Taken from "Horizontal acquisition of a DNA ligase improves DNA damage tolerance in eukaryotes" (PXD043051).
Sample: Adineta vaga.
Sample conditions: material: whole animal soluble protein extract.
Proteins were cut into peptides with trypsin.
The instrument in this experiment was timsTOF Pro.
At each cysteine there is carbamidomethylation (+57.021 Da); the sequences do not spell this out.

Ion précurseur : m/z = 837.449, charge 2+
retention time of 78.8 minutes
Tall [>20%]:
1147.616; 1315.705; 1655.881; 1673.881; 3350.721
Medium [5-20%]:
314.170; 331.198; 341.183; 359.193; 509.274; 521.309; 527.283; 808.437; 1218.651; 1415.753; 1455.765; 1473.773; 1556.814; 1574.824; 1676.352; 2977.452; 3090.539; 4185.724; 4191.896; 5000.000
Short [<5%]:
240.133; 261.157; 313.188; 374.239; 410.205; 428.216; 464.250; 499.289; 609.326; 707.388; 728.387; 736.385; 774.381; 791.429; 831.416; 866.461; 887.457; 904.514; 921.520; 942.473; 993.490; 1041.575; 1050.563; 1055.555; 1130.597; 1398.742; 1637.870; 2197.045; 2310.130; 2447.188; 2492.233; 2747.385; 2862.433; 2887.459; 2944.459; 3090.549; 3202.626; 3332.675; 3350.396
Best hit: VTGTPAPEITWFLNK (99%)
Mods: none | Elemental formula: C79H120N18O22 | Calculated monoisotopic mass: 1672.8825 Da | Intensity explained: 61% | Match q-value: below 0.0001 | Observed mass: 1672.883 Da
Peak annotations:
| m/z | ion |
|---|---|
| 240.133 | b3-H2O |
| 261.157 | y2 |
| 331.198 | a4 |
| 341.183 | b4-H2O |
| 359.193 | b4 |
| 374.239 | y3 |
| 499.289 | a6 |
| 509.274 | b6-H2O |
| 521.309 | y4 |
| 527.283 | b6 |
| 609.326 | PAPEIT internal |
| 707.388 | y5 |
| 728.387 | y13-H2O++ |
| 774.381 | PEITWF internal |
| 808.437 | y6 |
| 866.461 | b9 |
| 921.520 | y7 |
| 1050.563 | y8 |
| 1130.597 | y9-NH3 |
| 1147.616 | y9 |
| 1218.651 | y10 |
| 1315.705 | y11 |
| 1398.742 | y12-H2O |
| 1455.765 | y13-H2O |
| 1473.773 | y13 |
| 1556.814 | y14-H2O |
| 1574.824 | y14 |
| 1673.881 | precursor |